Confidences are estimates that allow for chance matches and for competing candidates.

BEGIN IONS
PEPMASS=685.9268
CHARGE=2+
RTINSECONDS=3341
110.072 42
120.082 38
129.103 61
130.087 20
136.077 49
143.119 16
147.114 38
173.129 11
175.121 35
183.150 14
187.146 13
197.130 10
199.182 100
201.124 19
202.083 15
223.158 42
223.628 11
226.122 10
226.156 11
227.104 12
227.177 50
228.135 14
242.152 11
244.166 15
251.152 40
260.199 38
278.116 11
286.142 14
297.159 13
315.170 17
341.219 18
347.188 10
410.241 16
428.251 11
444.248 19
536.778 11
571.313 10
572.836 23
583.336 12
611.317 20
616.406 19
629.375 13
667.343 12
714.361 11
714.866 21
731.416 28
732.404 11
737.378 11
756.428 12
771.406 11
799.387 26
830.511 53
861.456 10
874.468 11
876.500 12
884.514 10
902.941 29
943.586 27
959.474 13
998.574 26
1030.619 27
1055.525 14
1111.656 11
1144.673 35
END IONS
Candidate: LLNSIVDKVELK, probability 90%
PTMs: none; Chemical formula: C62H111N15O19; Monoisotopic mass: 1369.8181 Da; Matched intensity: 42%; Neutral mass: 1369.839 Da; Stretches of unproven order: V6-D7, K8-E10
Assignments: y1-H2O = 129.103; y1-NH3 = 130.087; y1 = 147.114; a2 = 199.182; b2 = 227.177; y2 = 260.199; int LNS-H2O = 297.159; int LNS = 315.170; b3 = 341.219; b4-H2O = 410.241; b4 = 428.251; y10^2 = 572.836; y5 = 616.406; y11^2 = 629.375; y7 = 830.511; y8 = 943.586; y9 = 1030.619; b10 = 1111.656; y10 = 1144.673

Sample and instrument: Cleavage enzyme: trypsin. Instrument = Orbitrap Fusion Lumos; fragmentation = HCD.